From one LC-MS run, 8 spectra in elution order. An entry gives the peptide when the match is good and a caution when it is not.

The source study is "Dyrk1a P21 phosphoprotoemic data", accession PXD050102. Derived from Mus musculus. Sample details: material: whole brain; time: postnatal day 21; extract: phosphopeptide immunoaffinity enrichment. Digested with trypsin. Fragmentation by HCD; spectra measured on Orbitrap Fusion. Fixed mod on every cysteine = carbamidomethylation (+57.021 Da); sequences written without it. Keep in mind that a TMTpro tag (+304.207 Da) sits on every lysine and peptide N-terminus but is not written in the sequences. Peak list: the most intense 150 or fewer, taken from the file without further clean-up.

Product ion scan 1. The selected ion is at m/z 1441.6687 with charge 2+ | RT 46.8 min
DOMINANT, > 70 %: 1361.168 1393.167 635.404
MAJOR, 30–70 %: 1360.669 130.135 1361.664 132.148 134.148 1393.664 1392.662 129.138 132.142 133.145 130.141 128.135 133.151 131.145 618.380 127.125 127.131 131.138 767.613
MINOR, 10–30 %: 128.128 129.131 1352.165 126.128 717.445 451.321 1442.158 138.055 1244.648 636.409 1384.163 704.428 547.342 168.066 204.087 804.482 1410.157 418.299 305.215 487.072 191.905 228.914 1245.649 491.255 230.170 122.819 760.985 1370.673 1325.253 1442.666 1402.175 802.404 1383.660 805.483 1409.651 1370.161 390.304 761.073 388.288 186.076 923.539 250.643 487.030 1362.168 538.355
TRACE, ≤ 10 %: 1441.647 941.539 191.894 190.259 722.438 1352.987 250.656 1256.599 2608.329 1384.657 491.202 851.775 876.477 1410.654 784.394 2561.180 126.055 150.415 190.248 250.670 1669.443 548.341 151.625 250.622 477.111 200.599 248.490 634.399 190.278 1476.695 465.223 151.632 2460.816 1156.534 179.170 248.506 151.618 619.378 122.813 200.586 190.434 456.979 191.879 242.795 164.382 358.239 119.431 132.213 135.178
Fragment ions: y1 +K = 451.321, y2 +S = 538.355, y3 +P = 635.404, y4 +S[Phospho] = 802.404, b1 +L = 418.299, b2 +E = 547.342, b3 +A = 618.380, b4 +V = 717.445, b5 +S = 804.482, b6 +H = 941.539, b9 +TSD = 1244.648, y4-H3PO4 = 704.428, y4-H2O = 784.394, y6-H3PO4 = 876.477, y9-H3PO4 = 1256.599, a1 = 390.304, precursor-H3PO4++ = 1392.662, precursor-CH4SO++ = 1409.651, precursor++ = 1441.647, whole tag = 305.215, reporter ion = 126.128, reporter ion = 127.125, reporter ion = 127.131, reporter ion = 128.128, reporter ion = 128.135, reporter ion = 129.131, reporter ion = 129.138, reporter ion = 130.135, reporter ion = 130.141, reporter ion = 131.138, reporter ion = 131.145, reporter ion = 132.142, reporter ion = 132.148, reporter ion = 133.145, reporter ion = 133.151, reporter ion = 134.148, b2 M+1 = 548.341, b3 M+1 = 619.378, y3 M+1 = 636.409, b5 M+1 = 805.483, b9 M+1 = 1245.649, precursor-H3PO4++ M+1 = 1393.167, precursor-H3PO4++ M+2 = 1393.664, precursor-CH4SO++ M+1 = 1410.157, precursor-CH4SO++ M+2 = 1410.654, precursor++ M+1 = 1442.158, precursor++ M+2 = 1442.666
Assignment: LEAVSHTSDM[Oxidation]HCGYGDS[Phospho]PSK - 0.90
PTMs: oxidation on M10 and phosphorylation on S17; Formula: C105[13C]14H187N28[15N]4O44PS2; Error: +11.1 ppm; Taxon: Mus musculus

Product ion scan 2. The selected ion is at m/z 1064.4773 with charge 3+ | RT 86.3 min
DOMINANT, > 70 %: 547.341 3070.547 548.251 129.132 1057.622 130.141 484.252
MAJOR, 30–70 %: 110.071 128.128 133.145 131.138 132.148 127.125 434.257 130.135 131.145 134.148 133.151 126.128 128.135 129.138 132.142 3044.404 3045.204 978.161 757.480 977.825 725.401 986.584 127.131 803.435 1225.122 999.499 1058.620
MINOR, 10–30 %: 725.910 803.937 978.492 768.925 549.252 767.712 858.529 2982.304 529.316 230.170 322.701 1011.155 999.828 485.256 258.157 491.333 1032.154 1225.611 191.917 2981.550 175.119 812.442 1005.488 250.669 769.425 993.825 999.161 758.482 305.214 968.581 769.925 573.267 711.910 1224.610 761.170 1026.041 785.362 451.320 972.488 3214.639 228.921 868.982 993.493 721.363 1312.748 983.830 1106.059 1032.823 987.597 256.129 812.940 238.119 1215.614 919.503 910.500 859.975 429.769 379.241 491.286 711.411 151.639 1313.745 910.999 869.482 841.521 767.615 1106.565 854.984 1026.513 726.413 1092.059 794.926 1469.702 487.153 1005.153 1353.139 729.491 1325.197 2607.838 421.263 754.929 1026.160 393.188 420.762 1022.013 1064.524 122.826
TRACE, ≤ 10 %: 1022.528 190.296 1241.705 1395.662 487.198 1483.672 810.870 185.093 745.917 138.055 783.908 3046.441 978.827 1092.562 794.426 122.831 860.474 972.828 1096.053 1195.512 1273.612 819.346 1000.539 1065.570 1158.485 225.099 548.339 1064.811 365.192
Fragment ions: y1 +R = 175.119, y4 +PEM[Oxidation] = 548.251, b1 +E = 434.257, b2 +L = 547.341, b4 +PL = 757.480, b5 +T = 858.529, b6 +Q = 986.584, b7 +A = 1057.622, b9 +PS = 1241.705, b10 +A = 1312.748, b11++ +H = 725.401, b12++ +S = 768.925, b13++ +S = 812.442, b14++ +I = 868.982, b15++ +T = 919.503, y2-CH4SO = 258.157, y4-CH4SO = 484.252, y7-H3PO4 = 785.362, y7-CH4SO = 819.346, y7-H3PO4++ = 393.188, b6-H2O = 968.581, b13-H2O++ = 803.435, b14-H2O++ = 859.975, b15-H2O++ = 910.500, b18-H3PO4++ = 1026.041, b19-H3PO4++ = 1106.059, b22-H3PO4++ = 1273.612, internal APS-H2O = 238.119, internal APS = 256.129, immonium H = 110.071, whole tag = 305.214, reporter ion = 126.128, reporter ion = 127.125, reporter ion = 127.131, reporter ion = 128.128, reporter ion = 128.135, reporter ion = 129.132, reporter ion = 129.138, reporter ion = 130.135, reporter ion = 130.141, reporter ion = 131.138, reporter ion = 131.145, reporter ion = 132.142, reporter ion = 132.148, reporter ion = 133.145, reporter ion = 133.151, reporter ion = 134.148, y4-CH4SO M+1 = 485.256, b2 M+1 = 548.339, y4 M+1 = 549.252, b4 M+1 = 758.482, b12++ M+1 = 769.425, b12++ M+2 = 769.925, b13-H2O++ M+1 = 803.937, b13++ M+1 = 812.940, b14-H2O++ M+1 = 860.474, b14++ M+1 = 869.482, b15-H2O++ M+1 = 910.999, b7 M+1 = 1058.620, b19-H3PO4++ M+1 = 1106.565, b10 M+1 = 1313.745
Assignment: ELPLTQAPSAHSSITSGS[Phospho]CPGT[Phospho]PEM[Oxidation]R - 0.50; alternatively ELPLTQAPSAHSSITS[Phospho]GSCPGT[Phospho]PEM[Oxidation]R - 0.20; alternatively ELPLTQAPSAHSS[Phospho]ITSGSCPGT[Phospho]PEM[Oxidation]R - 0.20; alternatively ELPLTQAPSAHSSIT[Phospho]SGSCPGT[Phospho]PEM[Oxidation]R - 0.10
Taxon: Mus musculus

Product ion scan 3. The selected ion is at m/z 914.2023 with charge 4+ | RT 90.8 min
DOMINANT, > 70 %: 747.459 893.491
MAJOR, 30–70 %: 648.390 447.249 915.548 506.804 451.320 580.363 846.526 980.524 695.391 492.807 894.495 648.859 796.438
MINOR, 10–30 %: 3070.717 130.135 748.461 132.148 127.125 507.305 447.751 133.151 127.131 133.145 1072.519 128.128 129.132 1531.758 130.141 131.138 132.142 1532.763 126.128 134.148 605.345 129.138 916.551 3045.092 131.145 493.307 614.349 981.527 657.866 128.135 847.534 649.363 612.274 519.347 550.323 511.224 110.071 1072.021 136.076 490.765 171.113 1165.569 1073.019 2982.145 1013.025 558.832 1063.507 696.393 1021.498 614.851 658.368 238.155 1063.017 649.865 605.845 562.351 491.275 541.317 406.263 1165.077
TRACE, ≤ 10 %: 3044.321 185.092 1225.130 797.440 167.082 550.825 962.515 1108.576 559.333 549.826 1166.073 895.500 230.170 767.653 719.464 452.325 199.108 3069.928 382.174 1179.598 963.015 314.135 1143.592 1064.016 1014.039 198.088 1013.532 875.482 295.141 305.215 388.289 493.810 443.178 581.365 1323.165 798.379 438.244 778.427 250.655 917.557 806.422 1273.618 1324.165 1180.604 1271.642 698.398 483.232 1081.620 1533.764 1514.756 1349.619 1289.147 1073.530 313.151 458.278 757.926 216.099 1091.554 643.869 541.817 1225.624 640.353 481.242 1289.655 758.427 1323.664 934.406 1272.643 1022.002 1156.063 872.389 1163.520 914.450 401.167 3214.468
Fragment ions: y1 +K = 451.320, y2 +E = 580.363, y3 +D = 695.391, y4 +T = 796.438, y5 +P = 893.491, y5++ = 447.249, y6 +S = 980.524, y6++ = 490.765, y7 +Q = 1108.576, y8 +Y = 1271.642, y10 +PY = 1531.758, y16++ = 1021.498, y17++ +T = 1072.021, y19++ +SV = 1165.077, b1 +T = 406.263, b2 +L = 519.347, b3 +E = 648.390, b4 +V = 747.459, b5 +V = 846.526, y2-H2O = 562.351, y4-H2O = 778.427, y5-H2O = 875.482, y5-H2O++ = 438.244, y6-H2O = 962.515, y7-NH3 = 1091.554, y17-H2O++ = 1063.017, y19-H2O++ = 1156.063, b8-H2O = 1179.598, b18-H3PO4++ = 1013.025, a4 = 719.464, internal PS-H2O = 167.082, internal TP-CO = 171.113, internal PS = 185.092, internal SQ-H2O = 198.088, internal TP = 199.108, internal SQ = 216.099, internal PSQ-H2O = 295.141, internal PSQ = 313.151, internal PTD = 314.135, internal SPTD = 401.167, internal PTDE = 443.178, immonium H = 110.071, immonium Y = 136.076, whole tag = 305.215, reporter ion = 126.128, reporter ion = 127.125, reporter ion = 127.131, reporter ion = 128.128, reporter ion = 128.135, reporter ion = 129.132, reporter ion = 129.138, reporter ion = 130.135, reporter ion = 130.141, reporter ion = 131.138, reporter ion = 131.145, reporter ion = 132.142, reporter ion = 132.148, reporter ion = 133.145, reporter ion = 133.151, reporter ion = 134.148, y5++ M+1 = 447.751, y1 M+1 = 452.325, y2 M+1 = 581.365, y3 M+1 = 696.393, b4 M+1 = 748.461, y4 M+1 = 797.440, b5 M+1 = 847.534, y5 M+1 = 894.495, y5 M+2 = 895.500, y6 M+1 = 981.527, b18-H3PO4++ M+1 = 1013.532, b18-H3PO4++ M+2 = 1014.039, y16++ M+1 = 1022.002, y17++ M+1 = 1072.519, y17++ M+2 = 1073.019, y17++ M+3 = 1073.530, y19++ M+1 = 1165.569, y19++ M+2 = 1166.073, b8-H2O M+1 = 1180.604, y8 M+1 = 1272.643, y10 M+1 = 1532.763, y10 M+2 = 1533.764
Assignment: TLEVVS[Phospho]PSQSVTGSAGHTPYYQSPTDEK - 0.99
PTMs: phosphorylation on S6; Formula: C144[13C]14H248N35[15N]4O57P; Error: +0.2 ppm; Taxon: Mus musculus

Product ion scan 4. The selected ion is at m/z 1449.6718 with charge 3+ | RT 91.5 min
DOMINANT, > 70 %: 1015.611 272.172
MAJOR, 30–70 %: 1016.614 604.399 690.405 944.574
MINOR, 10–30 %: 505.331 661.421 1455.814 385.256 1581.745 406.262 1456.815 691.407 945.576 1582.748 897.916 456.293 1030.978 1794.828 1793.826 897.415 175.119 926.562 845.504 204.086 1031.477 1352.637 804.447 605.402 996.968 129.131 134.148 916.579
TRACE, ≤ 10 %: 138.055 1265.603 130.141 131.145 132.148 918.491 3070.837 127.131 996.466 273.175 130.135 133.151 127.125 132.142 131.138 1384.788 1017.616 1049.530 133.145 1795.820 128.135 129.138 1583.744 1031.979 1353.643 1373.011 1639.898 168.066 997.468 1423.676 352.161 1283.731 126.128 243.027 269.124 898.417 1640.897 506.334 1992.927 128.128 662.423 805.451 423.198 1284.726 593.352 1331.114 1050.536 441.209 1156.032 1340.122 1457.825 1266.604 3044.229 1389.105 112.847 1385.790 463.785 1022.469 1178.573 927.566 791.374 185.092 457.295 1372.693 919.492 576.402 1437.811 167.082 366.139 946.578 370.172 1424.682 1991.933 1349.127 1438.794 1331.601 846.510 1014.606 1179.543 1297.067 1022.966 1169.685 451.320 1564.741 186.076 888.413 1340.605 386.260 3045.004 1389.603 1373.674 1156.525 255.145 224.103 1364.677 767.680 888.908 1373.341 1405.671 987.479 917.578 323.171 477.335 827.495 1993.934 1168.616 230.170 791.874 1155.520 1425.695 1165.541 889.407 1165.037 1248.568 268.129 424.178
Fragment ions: y1 +R = 175.119, y2 +P = 272.172, y3 +I = 385.256, y4 +A = 456.293, y5 +H = 593.352, y6 +P = 690.405, y7 +N = 804.447, y8 +N = 918.491, y9 +M = 1049.530, y10 +E = 1178.573, y11 +S = 1265.603, y12 +S = 1352.637, y13 +A = 1423.676, y15 +GT = 1581.745, y15++ = 791.374, y17 +PD = 1793.826, y17++ = 897.415, y19 +PT = 1991.933, y19++ = 996.466, b1 +T = 406.262, b2 +V = 505.331, b3 +V = 604.399, b4 +G = 661.421, b6 +PS = 845.504, b7 +V = 944.574, b8 +A = 1015.611, b10 +PG = 1169.685, b11 +N = 1283.731, b12 +T = 1384.788, b13 +A = 1455.814, b15 +PS = 1639.898, y2-NH3 = 255.145, y13-H2O = 1405.671, y17-H2O++ = 888.413, y20-H3PO4++ = 1030.978, b6-H2O = 827.495, b7-H2O = 926.562, b13-H2O = 1437.811, b13-NH3 = 1438.794, a2 = 477.335, a3 = 576.402, a7 = 916.579, internal PS-H2O = 167.082, internal PS = 185.092, internal PGN = 269.124, internal PGNT = 370.172, internal PGNTA = 441.209, reporter ion = 126.128, reporter ion = 127.125, reporter ion = 127.131, reporter ion = 128.128, reporter ion = 128.135, reporter ion = 129.131, reporter ion = 129.138, reporter ion = 130.135, reporter ion = 130.141, reporter ion = 131.138, reporter ion = 131.145, reporter ion = 132.142, reporter ion = 132.148, reporter ion = 133.145, reporter ion = 133.151, reporter ion = 134.148, y2 M+1 = 273.175, y3 M+1 = 386.260, y4 M+1 = 457.295, b2 M+1 = 506.334, b3 M+1 = 605.402, b4 M+1 = 662.423, y6 M+1 = 691.407, y15++ M+1 = 791.874, y7 M+1 = 805.451, b6 M+1 = 846.510, y17-H2O++ M+1 = 888.908, y17-H2O++ M+2 = 889.407, y17++ M+1 = 897.916, y17++ M+2 = 898.417, a7 M+1 = 917.578, y8 M+1 = 919.492, b7-H2O M+1 = 927.566, b7 M+1 = 945.576, b7 M+2 = 946.578, y19++ M+1 = 996.968, y19++ M+2 = 997.468, b8 M+1 = 1016.614, b8 M+2 = 1017.616, y20-H3PO4++ M+1 = 1031.477, y20-H3PO4++ M+2 = 1031.979, y9 M+1 = 1050.536, y11 M+1 = 1266.604, b11 M+1 = 1284.726, y12 M+1 = 1353.643, b12 M+1 = 1385.790, y13 M+1 = 1424.682, y13 M+2 = 1425.695, b13 M+1 = 1456.815, b13 M+2 = 1457.825, y15 M+1 = 1582.748, y15 M+2 = 1583.744, b15 M+1 = 1640.897, y17 M+1 = 1794.828, y17 M+2 = 1795.820, y19 M+1 = 1992.927, y19 M+2 = 1993.934
Assignment: TVVGPSVAPGNTAPSPSS[Phospho]PTS[Phospho]PTPDGTASSEMNNPHAIPR - 0.70; alternatively TVVGPSVAPGNTAPSPSSPT[Phospho]S[Phospho]PTPDGTASSEMNNPHAIPR - 0.10; alternatively TVVGPSVAPGNTAPSPS[Phospho]SPTS[Phospho]PTPDGTASSEMNNPHAIPR - 0.10
Taxon: Mus musculus

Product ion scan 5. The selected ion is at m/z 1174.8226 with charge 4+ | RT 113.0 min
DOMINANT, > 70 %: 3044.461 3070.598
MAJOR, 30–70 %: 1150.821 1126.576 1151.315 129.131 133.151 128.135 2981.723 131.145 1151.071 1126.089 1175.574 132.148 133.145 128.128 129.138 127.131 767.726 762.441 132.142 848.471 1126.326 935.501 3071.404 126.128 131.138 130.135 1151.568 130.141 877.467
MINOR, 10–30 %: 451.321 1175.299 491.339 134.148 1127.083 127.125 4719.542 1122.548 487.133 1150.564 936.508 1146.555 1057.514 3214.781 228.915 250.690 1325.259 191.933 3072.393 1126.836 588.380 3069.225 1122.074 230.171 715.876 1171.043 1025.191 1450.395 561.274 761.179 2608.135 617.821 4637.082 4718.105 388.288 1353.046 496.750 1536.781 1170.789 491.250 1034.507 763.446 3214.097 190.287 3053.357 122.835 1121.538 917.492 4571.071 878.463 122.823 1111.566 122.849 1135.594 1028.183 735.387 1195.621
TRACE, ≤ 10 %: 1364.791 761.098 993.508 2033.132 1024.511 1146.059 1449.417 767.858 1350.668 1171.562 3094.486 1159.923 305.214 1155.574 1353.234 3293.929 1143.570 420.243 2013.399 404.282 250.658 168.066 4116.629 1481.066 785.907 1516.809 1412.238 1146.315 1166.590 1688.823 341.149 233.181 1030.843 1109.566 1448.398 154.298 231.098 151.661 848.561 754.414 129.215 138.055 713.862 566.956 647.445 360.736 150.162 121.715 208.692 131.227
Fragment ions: y1 +K = 451.321, y2 +H = 588.380, y4 +SS = 762.441, y11 = 1516.809, b1 +D = 420.243, b4 +SEV = 735.387, b5 +L = 848.471, b6 +S = 935.501, b19++ = 1350.668, y12-NH3++ = 785.907, b6-H2O = 917.492, whole tag = 305.214, reporter ion = 126.128, reporter ion = 127.125, reporter ion = 127.131, reporter ion = 128.128, reporter ion = 128.135, reporter ion = 129.131, reporter ion = 129.138, reporter ion = 130.135, reporter ion = 130.141, reporter ion = 131.138, reporter ion = 131.145, reporter ion = 132.142, reporter ion = 132.148, reporter ion = 133.145, reporter ion = 133.151, reporter ion = 134.148, y4 M+1 = 763.446, b6 M+1 = 936.508
Assignment: DSEVLSPMADES[Phospho]LAVSHKDS[Phospho]LEASPVLEDNSSHK - 0.25; alternatively DSEVLSPMADES[Phospho]LAVSHKDSLEAS[Phospho]PVLEDNSSHK - 0.15; alternatively DSEVLSPMADESLAVS[Phospho]HKDS[Phospho]LEASPVLEDNSSHK - 0.15; alternatively DSEVLSPMADESLAVS[Phospho]HKDSLEAS[Phospho]PVLEDNSSHK - 0.10

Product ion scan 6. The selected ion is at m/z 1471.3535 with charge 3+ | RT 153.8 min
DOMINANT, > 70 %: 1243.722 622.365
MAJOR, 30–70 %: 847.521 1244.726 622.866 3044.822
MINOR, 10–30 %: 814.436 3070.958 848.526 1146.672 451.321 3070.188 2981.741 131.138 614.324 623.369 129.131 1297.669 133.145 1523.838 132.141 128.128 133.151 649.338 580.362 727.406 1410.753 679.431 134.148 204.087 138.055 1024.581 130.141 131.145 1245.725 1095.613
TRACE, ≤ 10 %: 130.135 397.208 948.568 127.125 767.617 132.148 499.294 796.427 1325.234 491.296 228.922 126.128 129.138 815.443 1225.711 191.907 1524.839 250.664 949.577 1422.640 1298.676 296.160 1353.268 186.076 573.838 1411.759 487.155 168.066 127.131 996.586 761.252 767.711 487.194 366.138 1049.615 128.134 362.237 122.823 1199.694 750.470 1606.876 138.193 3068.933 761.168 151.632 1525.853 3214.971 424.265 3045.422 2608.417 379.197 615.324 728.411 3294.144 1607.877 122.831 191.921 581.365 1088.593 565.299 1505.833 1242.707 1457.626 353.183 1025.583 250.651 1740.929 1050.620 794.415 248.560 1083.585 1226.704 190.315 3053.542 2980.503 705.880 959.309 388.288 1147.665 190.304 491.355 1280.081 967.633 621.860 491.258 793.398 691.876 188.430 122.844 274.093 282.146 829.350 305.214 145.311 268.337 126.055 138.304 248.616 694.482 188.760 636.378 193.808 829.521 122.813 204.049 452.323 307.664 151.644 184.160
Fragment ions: y1 +K = 451.321, y2 +E = 580.362, y3 +V = 679.431, y4 +A = 750.470, y5 +P = 847.521, y5++ = 424.265, y6 +T = 948.568, y7 +T = 1049.615, y8 +P = 1146.672, y8++ = 573.838, y9 +P = 1243.722, y9++ = 622.365, b1 +G = 362.237, b2 +H = 499.294, b3 +D = 614.324, b3++ = 307.664, b4 +L = 727.406, b5 +S = 814.436, b7 +PL = 1024.581, b8 +A = 1095.613, b10 +SD = 1297.669, b10++ = 649.338, b11 +I = 1410.753, b11++ = 705.880, b12 +L = 1523.838, y9-H2O = 1225.711, b5-H2O = 796.427, b12-H2O = 1505.833, b13-H3PO4 = 1606.876, a7 = 996.586, internal PPT = 296.160, internal PPTT = 397.208, internal PPTTPA = 565.299, whole tag = 305.214, reporter ion = 126.128, reporter ion = 127.125, reporter ion = 127.131, reporter ion = 128.128, reporter ion = 128.134, reporter ion = 129.131, reporter ion = 129.138, reporter ion = 130.135, reporter ion = 130.141, reporter ion = 131.138, reporter ion = 131.145, reporter ion = 132.141, reporter ion = 132.148, reporter ion = 133.145, reporter ion = 133.151, reporter ion = 134.148, y1 M+1 = 452.323, y2 M+1 = 581.365, b3 M+1 = 615.324, y9++ M+1 = 622.866, y9++ M+2 = 623.369, b4 M+1 = 728.411, b5 M+1 = 815.443, y5 M+1 = 848.526, y6 M+1 = 949.577, b7 M+1 = 1025.583, y7 M+1 = 1050.620, y9-H2O M+1 = 1226.704, y9 M+1 = 1244.726, y9 M+2 = 1245.725, b10 M+1 = 1298.676, b11 M+1 = 1411.759, b12 M+1 = 1524.839, b12 M+2 = 1525.853, b13-H3PO4 M+1 = 1607.877
Assignment: GHDLSPLASDILT[Phospho]NTS[Phospho]GSMDEGDDYLPPTTPAVEK - 0.15; alternatively GHDLSPLASDILT[Phospho]NTSGS[Phospho]MDEGDDYLPPTTPAVEK - 0.15; alternatively GHDLSPLASDILTNTS[Phospho]GS[Phospho]MDEGDDYLPPTTPAVEK - 0.15; alternatively GHDLSPLASDILT[Phospho]NT[Phospho]SGSMDEGDDYLPPTTPAVEK - 0.10

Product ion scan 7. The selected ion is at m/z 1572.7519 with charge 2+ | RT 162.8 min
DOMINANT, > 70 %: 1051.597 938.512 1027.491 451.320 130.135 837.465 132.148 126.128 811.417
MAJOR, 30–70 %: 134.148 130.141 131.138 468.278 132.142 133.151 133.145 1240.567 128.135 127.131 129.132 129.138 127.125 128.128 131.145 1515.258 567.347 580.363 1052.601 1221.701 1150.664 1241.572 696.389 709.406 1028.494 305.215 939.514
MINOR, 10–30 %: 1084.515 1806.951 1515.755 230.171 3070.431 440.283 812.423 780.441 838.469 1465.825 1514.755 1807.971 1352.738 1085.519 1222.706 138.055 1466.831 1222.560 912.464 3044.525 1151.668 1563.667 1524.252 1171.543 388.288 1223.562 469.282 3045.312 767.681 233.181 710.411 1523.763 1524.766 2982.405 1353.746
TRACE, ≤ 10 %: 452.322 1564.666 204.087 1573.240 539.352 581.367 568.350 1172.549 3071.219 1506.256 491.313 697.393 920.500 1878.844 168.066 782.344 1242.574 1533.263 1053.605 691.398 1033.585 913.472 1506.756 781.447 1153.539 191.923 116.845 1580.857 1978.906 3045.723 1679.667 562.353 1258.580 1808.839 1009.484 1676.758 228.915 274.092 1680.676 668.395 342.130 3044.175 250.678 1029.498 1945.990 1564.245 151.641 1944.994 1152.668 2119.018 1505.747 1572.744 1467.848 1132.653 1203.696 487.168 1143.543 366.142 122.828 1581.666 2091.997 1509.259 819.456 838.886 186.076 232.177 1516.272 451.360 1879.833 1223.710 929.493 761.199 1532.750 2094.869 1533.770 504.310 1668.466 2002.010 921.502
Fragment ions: y1 +K = 451.320, y2 +E = 580.363, y3 +E = 709.406, y4 +A = 780.441, y5 +G = 837.465, y6 +T = 938.512, y7 +L = 1051.597, y8 +V = 1150.664, y9 +A = 1221.701, y10 +M = 1352.738, y11 +L = 1465.825, y12 +D = 1580.857, y14 +PE = 1806.951, b1 +Y = 468.278, b2 +V = 567.347, b3 +E = 696.389, b4 +D = 811.417, b5 +T = 912.464, b6 +D = 1027.491, b7 +G = 1084.515, b8 +S = 1171.543, b12 = 1679.667, y2-H2O = 562.353, y3-H2O = 691.398, y5-H2O = 819.456, y6-H2O = 920.500, y7-H2O = 1033.585, y8-H2O = 1132.653, y9-H2O = 1203.696, b6-H2O = 1009.484, b8-H2O = 1153.539, b9-H3PO4 = 1240.567, a1 = 440.283, a2 = 539.352, a3 = 668.395, a8 = 1143.543, precursor-H3PO4++ = 1523.763, precursor-NH3++ = 1564.245, precursor++ = 1572.744, internal PED = 342.130, whole tag = 305.215, reporter ion = 126.128, reporter ion = 127.125, reporter ion = 127.131, reporter ion = 128.128, reporter ion = 128.135, reporter ion = 129.132, reporter ion = 129.138, reporter ion = 130.135, reporter ion = 130.141, reporter ion = 131.138, reporter ion = 131.145, reporter ion = 132.142, reporter ion = 132.148, reporter ion = 133.145, reporter ion = 133.151, reporter ion = 134.148, y1 M+1 = 452.322, b1 M+1 = 469.282, b2 M+1 = 568.350, y2 M+1 = 581.367, b3 M+1 = 697.393, y3 M+1 = 710.411, y4 M+1 = 781.447, b4 M+1 = 812.423, y5 M+1 = 838.469, b5 M+1 = 913.472, y6-H2O M+1 = 921.502, y6 M+1 = 939.514, b6 M+1 = 1028.494, b6 M+2 = 1029.498, y7 M+1 = 1052.601, y7 M+2 = 1053.605, b7 M+1 = 1085.519, y8 M+1 = 1151.668, y8 M+2 = 1152.668, b8 M+1 = 1172.549, y9 M+1 = 1222.706, y9 M+2 = 1223.710, b9-H3PO4 M+1 = 1241.572, b9-H3PO4 M+2 = 1242.574, y10 M+1 = 1353.746, y11 M+1 = 1466.831, precursor-H3PO4++ M+1 = 1524.252, precursor-H3PO4++ M+2 = 1524.766, precursor++ M+1 = 1573.240, b12 M+1 = 1680.676
Assignment: YVEDTDGSS[Phospho]PEDLMAVLTGAEEK - 0.98
PTMs: phosphorylation on S9; Formula: C119[13C]14H213N26[15N]4O52PS; Error: +4.4 ppm; Taxon: Mus musculus

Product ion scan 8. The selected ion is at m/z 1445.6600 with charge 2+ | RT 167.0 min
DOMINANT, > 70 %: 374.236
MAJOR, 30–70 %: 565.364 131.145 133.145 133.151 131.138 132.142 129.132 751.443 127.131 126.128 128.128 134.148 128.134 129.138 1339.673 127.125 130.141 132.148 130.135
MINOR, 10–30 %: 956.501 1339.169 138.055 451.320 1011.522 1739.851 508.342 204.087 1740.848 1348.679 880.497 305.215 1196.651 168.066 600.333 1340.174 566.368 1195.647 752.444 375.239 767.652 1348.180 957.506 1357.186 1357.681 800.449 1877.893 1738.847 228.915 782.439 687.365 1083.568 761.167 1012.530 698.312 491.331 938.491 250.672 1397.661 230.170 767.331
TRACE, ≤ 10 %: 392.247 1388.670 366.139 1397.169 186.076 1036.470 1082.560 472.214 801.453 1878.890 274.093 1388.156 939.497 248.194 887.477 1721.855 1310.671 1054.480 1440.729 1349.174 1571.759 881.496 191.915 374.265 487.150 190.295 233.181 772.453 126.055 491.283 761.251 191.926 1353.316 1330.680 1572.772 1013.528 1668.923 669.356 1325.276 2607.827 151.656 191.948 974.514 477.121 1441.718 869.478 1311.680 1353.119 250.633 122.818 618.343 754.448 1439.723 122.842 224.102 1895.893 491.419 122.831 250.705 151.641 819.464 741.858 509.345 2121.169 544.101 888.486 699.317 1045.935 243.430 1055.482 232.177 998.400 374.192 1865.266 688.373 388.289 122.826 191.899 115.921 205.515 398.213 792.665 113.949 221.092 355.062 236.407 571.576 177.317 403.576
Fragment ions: y1 +K = 451.320, y2 +G = 508.342, y3 +G = 565.364, y4 +W = 751.443, y6 +ME = 1011.522, y7 +A = 1082.560, y8 +L = 1195.647, y9 +D = 1310.671, y10 +E = 1439.723, y13 +PAM = 1738.847, b1 +S[Phospho] = 472.214, b3 +PE = 698.312, b3-H3PO4 = 600.333, b4-H3PO4 = 687.365, b4-H2O = 767.331, b5-H3PO4 = 800.449, b6-H3PO4 = 887.477, b7-H3PO4 = 1054.480, whole tag = 305.215, reporter ion = 126.128, reporter ion = 127.125, reporter ion = 127.131, reporter ion = 128.128, reporter ion = 128.134, reporter ion = 129.132, reporter ion = 129.138, reporter ion = 130.135, reporter ion = 130.141, reporter ion = 131.138, reporter ion = 131.145, reporter ion = 132.142, reporter ion = 132.148, reporter ion = 133.145, reporter ion = 133.151, reporter ion = 134.148, y2 M+1 = 509.345, y3 M+1 = 566.368, b4-H3PO4 M+1 = 688.373, b3 M+1 = 699.317, y4 M+1 = 752.444, b5-H3PO4 M+1 = 801.453, b6-H3PO4 M+1 = 888.486, y6 M+1 = 1012.530, y6 M+2 = 1013.528, b7-H3PO4 M+1 = 1055.482, y7 M+1 = 1083.568, y8 M+1 = 1196.651, y9 M+1 = 1311.680, y10 M+1 = 1440.729, y13 M+1 = 1739.851, y13 M+2 = 1740.848
Assignment: S[Phospho]PESLSS[Phospho]PAMEDLAMEWGGK - 0.98
PTMs: phosphorylation on S1 and phosphorylation on S7; Formula: C106[13C]14H192N24[15N]4O45P2S2; Error: +6.6 ppm; Taxon: Mus musculus